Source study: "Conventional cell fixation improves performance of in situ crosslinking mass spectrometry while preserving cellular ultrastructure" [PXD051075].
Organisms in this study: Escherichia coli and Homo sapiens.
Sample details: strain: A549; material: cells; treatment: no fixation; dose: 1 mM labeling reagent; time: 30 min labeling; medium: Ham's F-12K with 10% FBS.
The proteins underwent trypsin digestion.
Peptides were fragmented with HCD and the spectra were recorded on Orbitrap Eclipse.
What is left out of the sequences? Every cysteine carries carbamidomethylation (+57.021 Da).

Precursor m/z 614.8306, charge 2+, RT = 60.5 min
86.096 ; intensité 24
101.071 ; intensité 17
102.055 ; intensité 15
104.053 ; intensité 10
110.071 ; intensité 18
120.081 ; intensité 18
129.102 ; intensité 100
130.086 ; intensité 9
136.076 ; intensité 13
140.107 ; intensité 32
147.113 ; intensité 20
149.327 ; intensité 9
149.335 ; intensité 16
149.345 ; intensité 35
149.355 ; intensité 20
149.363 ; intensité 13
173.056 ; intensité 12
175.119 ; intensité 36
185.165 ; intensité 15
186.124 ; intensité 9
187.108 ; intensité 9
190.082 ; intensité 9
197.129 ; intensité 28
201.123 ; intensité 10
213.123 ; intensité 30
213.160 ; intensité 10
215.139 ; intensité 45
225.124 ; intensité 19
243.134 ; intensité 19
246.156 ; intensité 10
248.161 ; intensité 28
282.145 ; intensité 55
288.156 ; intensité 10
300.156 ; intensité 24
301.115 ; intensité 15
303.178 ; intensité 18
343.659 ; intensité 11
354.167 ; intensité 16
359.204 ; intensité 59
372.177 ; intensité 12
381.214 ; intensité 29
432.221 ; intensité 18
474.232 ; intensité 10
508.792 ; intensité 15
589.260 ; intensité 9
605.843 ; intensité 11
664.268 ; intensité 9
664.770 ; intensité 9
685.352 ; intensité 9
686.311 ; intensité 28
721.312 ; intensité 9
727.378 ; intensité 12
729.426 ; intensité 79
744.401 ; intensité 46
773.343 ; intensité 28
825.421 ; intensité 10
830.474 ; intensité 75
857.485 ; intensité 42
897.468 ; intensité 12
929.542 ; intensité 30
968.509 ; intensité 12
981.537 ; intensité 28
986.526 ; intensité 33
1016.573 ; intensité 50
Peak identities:
  175.119 y1 +R
  303.178 y2 +Q
  432.221 y3 +E
  744.401 y5 +QK[Propionyl]
  857.485 y6 +L
  986.526 y7 +E
  243.134 b2 +EL
  372.177 b3 +E
  727.378 y5-NH3
  968.509 y7-H2O
  225.124 b2-H2O
  354.167 b3-H2O
  102.055 a1
  215.139 a2
  86.096 immonium L/I
  101.071 immonium Q
ID: ELELQK[Propionyl]EQR (prob. 90%)
Chemical formula: C52H89N15O19
Theoretical neutral mass: 1227.6459 Da
Mass error: +0.6 ppm
Share of listed intensity explained: 26%
Backbone bonds with an ion: 6 of 8
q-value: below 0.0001
Taxon: Homo sapiens
Precursor neutral mass: 1227.647 Da